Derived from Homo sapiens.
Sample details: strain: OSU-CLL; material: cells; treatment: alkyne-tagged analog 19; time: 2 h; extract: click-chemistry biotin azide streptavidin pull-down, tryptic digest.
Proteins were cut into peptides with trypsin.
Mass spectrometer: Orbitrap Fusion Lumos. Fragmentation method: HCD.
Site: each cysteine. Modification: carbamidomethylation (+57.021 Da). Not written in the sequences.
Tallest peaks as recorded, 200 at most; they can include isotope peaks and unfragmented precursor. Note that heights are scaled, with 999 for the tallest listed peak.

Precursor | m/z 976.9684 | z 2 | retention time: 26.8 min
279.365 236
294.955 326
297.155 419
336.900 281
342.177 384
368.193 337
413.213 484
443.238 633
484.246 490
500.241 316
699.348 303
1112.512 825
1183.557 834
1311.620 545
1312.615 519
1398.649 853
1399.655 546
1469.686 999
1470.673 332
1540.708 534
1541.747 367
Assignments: 297.155 internal AGAP | 342.177 b5 | 413.213 b6 | 443.238 y5 | 484.246 b7 | 699.348 b10 | 1112.512 y16 | 1183.557 b18 | 1311.620 b20 | 1312.615 b20+i | 1398.649 y20 | 1399.655 y20+i | 1469.686 y21 | 1540.708 y22
Shortlist:
  GAAAAAAASGAAGGGGGGAGAGAPGGGR [0.90]
PTMs: none
Monoisotopic mass: 1951.9209 Da
Precursor mass error: +0.7 ppm
Matched intensity: 79%
Bonds covered: 9 of 27
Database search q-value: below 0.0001
Observed mass: 1951.922 Da